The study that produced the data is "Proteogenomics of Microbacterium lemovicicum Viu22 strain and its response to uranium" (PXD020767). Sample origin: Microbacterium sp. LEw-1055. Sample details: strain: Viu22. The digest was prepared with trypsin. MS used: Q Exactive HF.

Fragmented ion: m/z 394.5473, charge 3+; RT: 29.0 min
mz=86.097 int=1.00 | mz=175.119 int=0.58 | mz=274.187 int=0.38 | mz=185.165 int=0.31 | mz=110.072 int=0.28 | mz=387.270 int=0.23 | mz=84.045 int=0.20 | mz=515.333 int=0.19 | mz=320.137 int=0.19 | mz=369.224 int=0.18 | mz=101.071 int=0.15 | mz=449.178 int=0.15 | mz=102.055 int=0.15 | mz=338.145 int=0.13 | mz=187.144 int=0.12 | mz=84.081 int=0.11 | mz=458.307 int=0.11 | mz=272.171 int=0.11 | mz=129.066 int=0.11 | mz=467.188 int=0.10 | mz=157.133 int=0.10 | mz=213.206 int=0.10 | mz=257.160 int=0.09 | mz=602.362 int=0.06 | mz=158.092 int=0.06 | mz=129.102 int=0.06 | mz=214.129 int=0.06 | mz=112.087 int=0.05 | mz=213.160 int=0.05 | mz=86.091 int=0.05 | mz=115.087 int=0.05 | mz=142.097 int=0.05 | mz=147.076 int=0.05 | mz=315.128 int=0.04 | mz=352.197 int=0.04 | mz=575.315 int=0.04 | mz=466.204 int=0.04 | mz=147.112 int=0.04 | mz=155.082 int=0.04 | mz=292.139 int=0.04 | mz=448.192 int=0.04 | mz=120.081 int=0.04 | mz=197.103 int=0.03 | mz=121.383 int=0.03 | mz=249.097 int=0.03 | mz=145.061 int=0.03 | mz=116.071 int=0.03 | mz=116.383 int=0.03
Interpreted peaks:
- 175.119: y_1
- 274.187: y_2
- 387.270: y_3
- 458.307: y_4
- 515.333: y_5
- 602.362: y_6
- 338.145: b_3
- 467.188: b_4
- 158.092: y_1-NH3
- 257.160: y_2-NH3
- 320.137: b_3-H2O
- 449.178: b_4-H2O
- 102.055: a_1
- 101.071: int. GA-CO
- 129.066: int. GA
- 145.061: int. SG
- 185.165: int. LV-CO
- 213.160: int. LV
- 84.045: imm(E-H2O)
- 86.097: imm(L/I)
- 110.072: imm(H)
- 112.087: imm(R-NH3)
Rank 1: EAHEISGALVR, almost certain
Chemical formula: C50H84N16O17; Monoisotopic mass: 1180.6200 Da; Precursor mass error: +0.0 ppm; Intensity explained: 75%; Cleavages seen: 8 of 10; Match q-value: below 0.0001; Precursor neutral mass: 1180.620 Da; Order not shown by the fragments: E1-H3